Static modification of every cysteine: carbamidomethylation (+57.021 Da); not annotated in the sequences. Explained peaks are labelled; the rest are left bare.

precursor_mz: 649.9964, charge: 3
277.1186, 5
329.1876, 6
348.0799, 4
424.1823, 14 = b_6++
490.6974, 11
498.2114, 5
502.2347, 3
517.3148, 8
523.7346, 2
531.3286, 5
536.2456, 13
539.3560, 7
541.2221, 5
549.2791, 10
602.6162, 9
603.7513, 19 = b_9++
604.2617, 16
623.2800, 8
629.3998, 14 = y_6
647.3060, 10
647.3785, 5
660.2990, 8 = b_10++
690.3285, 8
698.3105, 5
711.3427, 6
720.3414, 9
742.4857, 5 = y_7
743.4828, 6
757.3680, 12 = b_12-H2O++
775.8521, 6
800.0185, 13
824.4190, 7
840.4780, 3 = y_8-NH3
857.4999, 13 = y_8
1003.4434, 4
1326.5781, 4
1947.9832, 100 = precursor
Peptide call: M[Oxidation]YNRHEMLDIVIVNGK
Match confidence: 85%
Formula: C84H138N24O25S2
Explained intensity: 49%
Protein: succinate dehydrogenase (SAMN05444388_109143, A0A1M5S6G5)
Protein's organism: Flavobacterium johnsoniae
Neutral mass: 1946.967 Da
Order not shown by the fragments: M1-E6, M7-L8, V11-K16

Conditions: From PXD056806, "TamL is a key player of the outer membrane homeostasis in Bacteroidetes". Sample species: Flavobacterium johnsoniae. The proteins were cleaved with trypsin. The spectra were recorded on timsTOF Pro.